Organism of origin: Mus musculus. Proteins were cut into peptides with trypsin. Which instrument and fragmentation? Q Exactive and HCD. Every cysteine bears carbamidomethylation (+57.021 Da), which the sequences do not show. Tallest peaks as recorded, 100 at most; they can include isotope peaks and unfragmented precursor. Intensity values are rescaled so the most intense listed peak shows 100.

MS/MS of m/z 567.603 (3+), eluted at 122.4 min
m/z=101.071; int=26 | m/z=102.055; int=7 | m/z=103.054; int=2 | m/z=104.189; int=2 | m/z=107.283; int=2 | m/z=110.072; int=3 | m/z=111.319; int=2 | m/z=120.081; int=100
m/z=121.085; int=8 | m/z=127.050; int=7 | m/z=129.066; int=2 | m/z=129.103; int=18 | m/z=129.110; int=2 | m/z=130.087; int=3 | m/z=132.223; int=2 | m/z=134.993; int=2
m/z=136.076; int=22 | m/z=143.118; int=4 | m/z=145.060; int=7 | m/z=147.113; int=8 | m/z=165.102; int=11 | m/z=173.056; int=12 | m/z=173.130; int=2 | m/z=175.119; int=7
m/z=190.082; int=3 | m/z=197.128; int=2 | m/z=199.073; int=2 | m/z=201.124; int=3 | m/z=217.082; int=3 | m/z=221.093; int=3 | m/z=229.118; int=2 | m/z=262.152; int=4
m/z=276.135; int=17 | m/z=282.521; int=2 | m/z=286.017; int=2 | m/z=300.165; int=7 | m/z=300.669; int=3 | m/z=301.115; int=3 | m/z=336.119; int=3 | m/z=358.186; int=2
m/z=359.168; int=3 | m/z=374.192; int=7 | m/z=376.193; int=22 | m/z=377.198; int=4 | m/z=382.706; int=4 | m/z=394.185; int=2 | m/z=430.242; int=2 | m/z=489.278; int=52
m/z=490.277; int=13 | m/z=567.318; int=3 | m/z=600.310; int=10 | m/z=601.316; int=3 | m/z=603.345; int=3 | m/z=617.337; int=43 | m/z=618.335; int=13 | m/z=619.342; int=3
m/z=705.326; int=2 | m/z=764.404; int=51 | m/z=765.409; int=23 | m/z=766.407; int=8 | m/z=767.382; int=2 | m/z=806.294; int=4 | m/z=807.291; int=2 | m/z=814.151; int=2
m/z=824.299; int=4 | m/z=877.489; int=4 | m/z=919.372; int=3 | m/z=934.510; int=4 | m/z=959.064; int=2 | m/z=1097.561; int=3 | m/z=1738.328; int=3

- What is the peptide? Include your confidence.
  * GDQSTDYGIFQINSR, probability 99%

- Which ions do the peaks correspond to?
  y1 +R = 175.12 | y2 +S = 262.15 | y3 +N = 376.19 | y4 +I = 489.28 | y5 +Q = 617.34 | y6 +F = 764.40 | y6^2+ = 382.71 | y7 +I = 877.49 | y8 +G = 934.51 | b2 +GD = 173.06 | b3 +Q = 301.12 | b8 = 824.30 | y3-H2O = 358.19 | y3-NH3 = 359.17 | y5-NH3 = 600.31 | y5-H2O^2+ = 300.17 | y6-NH3^2+ = 374.19 | y7-H2O^2+ = 430.24 | b8-H2O = 806.29 | b9-H2O = 919.37 | a2 = 145.06 | internal TD-H2O = 199.07 | internal TD = 217.08 | internal YG = 221.09 | internal FQ = 276.14 | internal DYG = 336.12 | immonium Q = 101.07 | immonium F = 120.08 | immonium Y = 136.08 | immonium F isotope = 121.09 | y5-H2O^2+ isotope = 300.67 | y3 isotope = 377.20 | y4 isotope = 490.28 | y5-NH3 isotope = 601.32 | y5 isotope = 618.34 | y5 2nd isotope = 619.34 | y6 isotope = 765.41 | y6 2nd isotope = 766.41 | b8-H2O isotope = 807.29

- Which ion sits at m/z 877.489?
  The signal at m/z 877.489 is annotated y7: the last 7 residues (IFQINSR), charge 1+.